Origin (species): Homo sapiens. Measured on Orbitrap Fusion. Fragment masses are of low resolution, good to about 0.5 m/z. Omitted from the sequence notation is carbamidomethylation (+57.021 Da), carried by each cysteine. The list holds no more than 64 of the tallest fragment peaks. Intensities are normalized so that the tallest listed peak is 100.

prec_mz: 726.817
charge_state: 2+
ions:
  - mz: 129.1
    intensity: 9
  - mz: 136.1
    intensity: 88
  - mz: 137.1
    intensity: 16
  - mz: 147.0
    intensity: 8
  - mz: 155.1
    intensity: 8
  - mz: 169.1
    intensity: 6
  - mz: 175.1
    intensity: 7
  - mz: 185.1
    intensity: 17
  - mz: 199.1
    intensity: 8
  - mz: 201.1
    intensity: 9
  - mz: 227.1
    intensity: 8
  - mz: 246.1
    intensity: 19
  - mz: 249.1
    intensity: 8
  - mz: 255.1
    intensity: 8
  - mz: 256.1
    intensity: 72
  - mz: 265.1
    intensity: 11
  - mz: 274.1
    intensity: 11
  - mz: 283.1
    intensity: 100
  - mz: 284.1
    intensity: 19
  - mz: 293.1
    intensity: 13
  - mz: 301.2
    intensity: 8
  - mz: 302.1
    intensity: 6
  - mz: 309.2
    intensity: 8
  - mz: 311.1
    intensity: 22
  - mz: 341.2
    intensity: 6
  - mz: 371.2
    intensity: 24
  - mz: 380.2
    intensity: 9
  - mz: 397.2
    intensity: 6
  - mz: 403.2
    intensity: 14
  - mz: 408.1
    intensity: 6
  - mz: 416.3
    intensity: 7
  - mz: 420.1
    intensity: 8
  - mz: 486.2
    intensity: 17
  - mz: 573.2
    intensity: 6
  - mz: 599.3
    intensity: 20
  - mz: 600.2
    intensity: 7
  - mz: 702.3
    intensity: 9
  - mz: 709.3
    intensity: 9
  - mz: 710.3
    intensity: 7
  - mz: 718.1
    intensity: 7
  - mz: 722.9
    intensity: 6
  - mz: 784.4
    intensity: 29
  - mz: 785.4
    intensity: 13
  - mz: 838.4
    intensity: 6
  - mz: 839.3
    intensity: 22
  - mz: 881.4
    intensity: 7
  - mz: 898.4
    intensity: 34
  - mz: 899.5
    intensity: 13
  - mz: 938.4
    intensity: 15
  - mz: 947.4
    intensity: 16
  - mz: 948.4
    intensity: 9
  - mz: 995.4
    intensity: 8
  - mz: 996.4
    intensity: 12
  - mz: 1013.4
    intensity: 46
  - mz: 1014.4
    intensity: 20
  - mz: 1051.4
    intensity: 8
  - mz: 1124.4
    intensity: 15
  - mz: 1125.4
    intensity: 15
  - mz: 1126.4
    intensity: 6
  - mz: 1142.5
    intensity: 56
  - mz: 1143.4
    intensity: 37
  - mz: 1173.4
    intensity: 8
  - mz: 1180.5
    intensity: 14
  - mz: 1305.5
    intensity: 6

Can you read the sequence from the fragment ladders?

The 2+ precursor ion, m/z 726.817, has neutral mass 1451.619 Da.

The y-ion series, read from the C-terminus, with a start of 19.018 (water plus a proton):
y? 185.1: +166.1 = a gap, not read here
y? 256.1: +71.0 = A
y? 371.2: +115.1 = D
y? 486.2: +115.0 = D
y? 599.3: +113.1 = L/I
y? 784.4: +185.1 = perhaps A + N, or G + K/Q (order unknown)
y? 898.4: +114.0 = N
y? 1013.4: +115.0 = D
y? 1142.5: +129.1 = E
y? 1305.5: +163.0 = Y
Gap between the last y ion and the whole peptide (MH+): 147.1 = F

The steps fix FYEDN[185.1 Da]LDDA[166.1 Da], where a mass stands for residues that they leave open. Each L may be isoleucine.

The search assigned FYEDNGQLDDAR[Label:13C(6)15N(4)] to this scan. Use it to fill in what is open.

185.1: GQ, 185.080 by calculation
166.1: R[Label:13C(6)15N(4)], 166.109 by calculation
Whole peptide: calculated 1451.619 Da, measured 1451.619.

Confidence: near certain
Ions assigned: 283.1 (a2) | 136.1 (imm(Y)) | 256.1 (y2) | 1142.5 (y10) | 1013.4 (y9) | 1143.4 (y10 M+1) | 898.4 (y8) | 784.4 (y7) | 371.2 (y3) | 311.1 (b2) | 599.3 (y5) | 1014.4 (y9 M+1) | 486.2 (y4) | 185.1 (y1) | 1124.4 (y10-H2O) | 1125.4 (y10-NH3) | 1180.5 (b10-NH3) | 293.1 (b2-H2O) | 785.4 (y7 M+1) | 899.5 (y8 M+1) | 996.4 (y9-NH3) | 709.3 (y6-H2O or b6-NH3) | 995.4 (y9-H2O) | 881.4 (y8-NH3) | 600.2 (y5 M+1) | 1305.5 (y11) | 1126.4 (y10-NH3 M+1)